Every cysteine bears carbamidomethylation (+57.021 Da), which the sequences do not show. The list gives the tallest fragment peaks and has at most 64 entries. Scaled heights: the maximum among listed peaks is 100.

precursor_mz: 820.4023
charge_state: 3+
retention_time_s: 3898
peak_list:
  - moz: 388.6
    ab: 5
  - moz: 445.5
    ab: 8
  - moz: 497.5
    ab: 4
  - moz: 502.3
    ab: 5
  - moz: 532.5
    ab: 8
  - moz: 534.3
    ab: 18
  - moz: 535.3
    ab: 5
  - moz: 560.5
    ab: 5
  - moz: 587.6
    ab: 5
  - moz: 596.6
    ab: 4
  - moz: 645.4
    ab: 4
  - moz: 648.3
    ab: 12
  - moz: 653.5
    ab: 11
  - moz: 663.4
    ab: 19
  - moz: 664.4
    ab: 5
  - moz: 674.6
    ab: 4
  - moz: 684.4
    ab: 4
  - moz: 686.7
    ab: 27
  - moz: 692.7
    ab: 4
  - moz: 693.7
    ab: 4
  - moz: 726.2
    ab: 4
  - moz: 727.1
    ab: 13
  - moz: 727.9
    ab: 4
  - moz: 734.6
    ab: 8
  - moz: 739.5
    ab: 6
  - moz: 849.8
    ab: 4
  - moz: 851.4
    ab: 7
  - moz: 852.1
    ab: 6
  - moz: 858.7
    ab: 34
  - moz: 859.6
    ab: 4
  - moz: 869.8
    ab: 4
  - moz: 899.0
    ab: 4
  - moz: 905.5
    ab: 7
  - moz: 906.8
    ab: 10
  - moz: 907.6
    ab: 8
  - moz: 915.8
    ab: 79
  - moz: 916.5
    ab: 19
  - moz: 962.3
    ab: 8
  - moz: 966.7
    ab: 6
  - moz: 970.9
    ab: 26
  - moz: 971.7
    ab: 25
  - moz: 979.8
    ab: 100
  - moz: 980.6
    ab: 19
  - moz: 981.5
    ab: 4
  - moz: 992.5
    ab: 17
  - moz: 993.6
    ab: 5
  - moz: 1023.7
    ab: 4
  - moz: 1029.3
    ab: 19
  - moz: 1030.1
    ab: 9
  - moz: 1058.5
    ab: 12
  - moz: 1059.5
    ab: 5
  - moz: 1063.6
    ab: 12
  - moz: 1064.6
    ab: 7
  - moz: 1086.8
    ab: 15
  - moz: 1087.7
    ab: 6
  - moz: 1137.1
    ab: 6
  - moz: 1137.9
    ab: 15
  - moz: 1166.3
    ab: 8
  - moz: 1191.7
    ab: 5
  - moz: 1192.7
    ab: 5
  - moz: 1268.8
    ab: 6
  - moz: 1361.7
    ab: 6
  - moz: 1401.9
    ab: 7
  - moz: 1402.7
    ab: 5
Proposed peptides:
- GETDVQNASRPIQASEIEACRK [0.99]
Modifications: only the fixed ones
Molecular formula: C99H167N33O38S
Precursor mass error: -0.8 ppm
Cleavages seen: 13 of 21
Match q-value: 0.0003
Neutral mass: 2458.185 Da
Residues the ladder does not order: G1-E2, A8-R10, P11-I12, E16-I17, A19-K22
Fragment assignments:
502.3 → b5
532.5 → y9++
534.3 → y4
535.3 → y4 M+1
645.4 → y5-H2O
663.4 → y5
664.4 → y5 M+1
686.7 → y18+++
734.6 → b14++
858.7 → y15++
899.0 → b17++
905.5 → y7
915.8 → y16++
979.8 → y17++
992.5 → y8
993.6 → y8 M+1
1029.3 → y18++
1058.5 → b10
1059.5 → b10 M+1
1063.6 → y9
1064.6 → y9 M+1
1086.8 → y19++
1137.1 → y20++
1191.7 → y10
1192.7 → y21-H2O++
1268.8 → b12
1401.9 → y12
1402.7 → y12 M+1

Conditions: Conditions of this sample: organism: Bdellovibrio bacteriovorus; material: cells; extract: sucrose gradient top fraction (soluble cytosolic proteins); method: LTQ Orbitrap Velos, CID, 120 min stepped gradient. Proteins were proteolysed with trypsin. Fragmentation mode: CID. Low-resolution MS/MS; allow 0.5 m/z on fragment masses.